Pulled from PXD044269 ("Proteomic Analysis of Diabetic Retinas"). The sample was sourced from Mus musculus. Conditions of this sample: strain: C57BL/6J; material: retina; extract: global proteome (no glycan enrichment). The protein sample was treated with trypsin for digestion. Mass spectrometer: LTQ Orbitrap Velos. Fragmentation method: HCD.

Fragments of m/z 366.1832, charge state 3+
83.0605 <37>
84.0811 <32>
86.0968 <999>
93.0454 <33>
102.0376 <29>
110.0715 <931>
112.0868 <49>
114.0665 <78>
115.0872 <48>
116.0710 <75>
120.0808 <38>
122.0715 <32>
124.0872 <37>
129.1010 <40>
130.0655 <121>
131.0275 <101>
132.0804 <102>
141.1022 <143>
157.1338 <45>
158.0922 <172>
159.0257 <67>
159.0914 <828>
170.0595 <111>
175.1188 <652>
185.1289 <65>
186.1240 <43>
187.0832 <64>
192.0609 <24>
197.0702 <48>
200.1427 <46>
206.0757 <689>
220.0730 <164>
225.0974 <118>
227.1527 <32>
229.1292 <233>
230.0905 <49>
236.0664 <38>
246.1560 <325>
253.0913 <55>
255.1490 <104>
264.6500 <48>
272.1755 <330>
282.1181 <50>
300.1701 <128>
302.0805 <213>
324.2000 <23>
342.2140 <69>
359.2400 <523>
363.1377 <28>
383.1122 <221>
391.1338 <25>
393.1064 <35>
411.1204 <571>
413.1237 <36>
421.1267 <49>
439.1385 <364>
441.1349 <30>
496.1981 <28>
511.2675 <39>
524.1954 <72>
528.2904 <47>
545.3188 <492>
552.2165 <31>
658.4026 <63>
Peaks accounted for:
ion	m/z
imm. L/I	86.0968
imm. H	110.0715
imm. W	159.0914
y1	175.1188
y3	359.2400
y4	545.3188
b4	439.1385
internal LW-CO	272.1755
y2	246.1560
y2-NH3	229.1292
b3	302.0805
y1-NH3	158.0922
b4 2+	220.0730
internal LW	300.1701
y3-NH3	342.2140
internal IA	185.1289
y5	658.4026
imm. R-NH3	112.0868
b4-H2O	421.1267
y4-NH3 2+	264.6500
y4-NH3	528.2904
internal IA-CO	157.1338
Candidate peptides:
1. M[+15.9949]GD[-18.0106]HLWIAR, 85%
Mods: oxidation on M1 and dehydration on D3
Elemental formula: C49H73N15O12S
Bond coverage: 6 of 8